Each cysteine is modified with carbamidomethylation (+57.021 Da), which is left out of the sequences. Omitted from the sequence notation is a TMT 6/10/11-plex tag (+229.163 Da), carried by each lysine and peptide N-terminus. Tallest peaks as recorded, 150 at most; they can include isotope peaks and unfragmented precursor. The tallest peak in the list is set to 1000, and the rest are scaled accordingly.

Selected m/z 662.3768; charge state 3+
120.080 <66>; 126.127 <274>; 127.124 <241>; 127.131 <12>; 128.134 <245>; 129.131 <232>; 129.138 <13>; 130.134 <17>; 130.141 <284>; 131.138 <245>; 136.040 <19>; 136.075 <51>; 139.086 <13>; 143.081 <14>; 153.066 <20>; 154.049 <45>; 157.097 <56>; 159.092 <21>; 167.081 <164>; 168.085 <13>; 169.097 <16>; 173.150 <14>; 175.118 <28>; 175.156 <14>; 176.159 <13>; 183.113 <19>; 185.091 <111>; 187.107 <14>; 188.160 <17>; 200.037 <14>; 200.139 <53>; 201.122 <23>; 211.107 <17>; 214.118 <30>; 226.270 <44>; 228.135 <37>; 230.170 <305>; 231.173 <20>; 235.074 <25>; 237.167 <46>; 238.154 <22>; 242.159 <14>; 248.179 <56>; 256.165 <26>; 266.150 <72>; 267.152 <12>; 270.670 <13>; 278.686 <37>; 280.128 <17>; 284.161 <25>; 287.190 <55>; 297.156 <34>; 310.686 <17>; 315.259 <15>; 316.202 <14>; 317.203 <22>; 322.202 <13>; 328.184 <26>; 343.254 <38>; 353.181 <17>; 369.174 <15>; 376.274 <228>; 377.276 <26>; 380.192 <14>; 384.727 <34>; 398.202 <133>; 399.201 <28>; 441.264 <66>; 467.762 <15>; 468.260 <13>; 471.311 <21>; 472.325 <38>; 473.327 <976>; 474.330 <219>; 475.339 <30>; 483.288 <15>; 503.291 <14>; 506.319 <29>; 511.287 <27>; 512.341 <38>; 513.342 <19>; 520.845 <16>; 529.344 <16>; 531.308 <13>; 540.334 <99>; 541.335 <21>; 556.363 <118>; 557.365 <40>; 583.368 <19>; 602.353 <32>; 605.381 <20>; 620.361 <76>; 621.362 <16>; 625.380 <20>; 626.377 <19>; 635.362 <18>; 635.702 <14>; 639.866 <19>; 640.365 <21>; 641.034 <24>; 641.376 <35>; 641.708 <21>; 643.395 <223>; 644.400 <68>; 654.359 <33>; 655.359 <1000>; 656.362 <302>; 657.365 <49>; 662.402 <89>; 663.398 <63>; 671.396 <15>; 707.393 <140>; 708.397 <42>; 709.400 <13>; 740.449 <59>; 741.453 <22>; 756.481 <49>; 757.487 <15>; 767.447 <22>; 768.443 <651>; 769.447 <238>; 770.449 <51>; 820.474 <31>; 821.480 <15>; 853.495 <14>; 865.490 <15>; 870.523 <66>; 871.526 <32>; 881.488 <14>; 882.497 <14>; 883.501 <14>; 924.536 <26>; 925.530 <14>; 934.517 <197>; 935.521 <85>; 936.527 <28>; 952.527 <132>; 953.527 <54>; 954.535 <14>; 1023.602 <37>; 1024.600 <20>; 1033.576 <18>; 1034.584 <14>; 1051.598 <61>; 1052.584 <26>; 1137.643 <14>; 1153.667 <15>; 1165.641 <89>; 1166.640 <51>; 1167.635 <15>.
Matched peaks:
126.127,reporter ion
127.124,reporter ion
127.131,reporter ion
128.134,reporter ion
129.131,reporter ion
129.138,reporter ion
130.134,reporter ion
130.141,reporter ion
131.138,reporter ion
157.097,internal GV
167.081,internal PS-H2O
168.085,internal PS-H2O 13C
169.097,internal SV-H2O
183.113,internal LS-H2O
185.091,internal PS
187.107,internal SV
200.139,internal NL-CO
201.122,internal LS
214.118,internal VN
228.135,internal NL
230.170,intact tag
231.173,intact tag 13C
235.074,internal SM[Oxidation]
237.167,y2²⁺
266.150,internal PSV-H2O
267.152,internal PSV-H2O 13C
278.686,y3-CH4SO²⁺
284.161,internal PSV
287.190,b1
310.686,y3²⁺
328.184,internal VDL
369.174,internal PGVD
376.274,y1
377.276,y1 13C
398.202,internal PSVN
399.201,internal PSVN 13C
441.264,b3
467.762,y6²⁺
468.260,y6²⁺ 13C
473.327,y2
474.330,y2 13C
511.287,internal PSVNL
512.341,a4
513.342,a4 13C
540.334,b4
541.335,b4 13C
556.363,y3-CH4SO
557.365,y3-CH4SO 13C
602.353,y3-H2O
620.361,y3
621.362,y3 13C
643.395,y4-CH4SO
644.400,y4-CH4SO 13C
655.359,b5
656.362,b5 13C
657.365,b5 13C2
707.393,y4
708.397,y4 13C
709.400,y4 13C2
740.449,a6
741.453,a6 13C
756.481,y5-CH4SO
757.487,y5-CH4SO 13C
768.443,b6
769.447,b6 13C
770.449,b6 13C2
820.474,y5
821.480,y5 13C
865.490,b7
870.523,y6-CH4SO
871.526,y6-CH4SO 13C
924.536,a8
934.517,y6
935.521,y6 13C
936.527,y6 13C2
952.527,b8
953.527,b8 13C
954.535,b8 13C2
1023.602,a9
1024.600,a9 13C
1033.576,y7
1034.584,y7 13C
1051.598,b9
1137.643,a10
1153.667,y9-CH4SO
1165.641,b10
1166.640,b10 13C
1167.635,b10 13C2
Proposed peptides:
#1 GPGVDLPSVNLSM[Oxidation]PK - 99%
Elemental formula: C82[13C]8H151N19[15N]2O26S
Monoisotopic mass: 1984.1069 Da
Share of listed intensity explained: 86%
Cleavages seen: 13 of 14
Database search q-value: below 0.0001
From protein: Neuroblast differentiation-associated protein AHNAK (AHNAK, Q09666)
Protein positions: 5282-5296
Protein's organism: Homo sapiens
Order not shown by the fragments: P2-G3

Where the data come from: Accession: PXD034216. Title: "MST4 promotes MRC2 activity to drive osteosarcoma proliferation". Sample from Homo sapiens. The sample: strain: SaOS-2; material: osteosarcoma cells; tmt mix: MST4 overexpression and empty vector control, three replicates each. Peptides were generated by digestion with trypsin. Fragmentation was carried out by HCD, with Orbitrap Fusion as the instrument.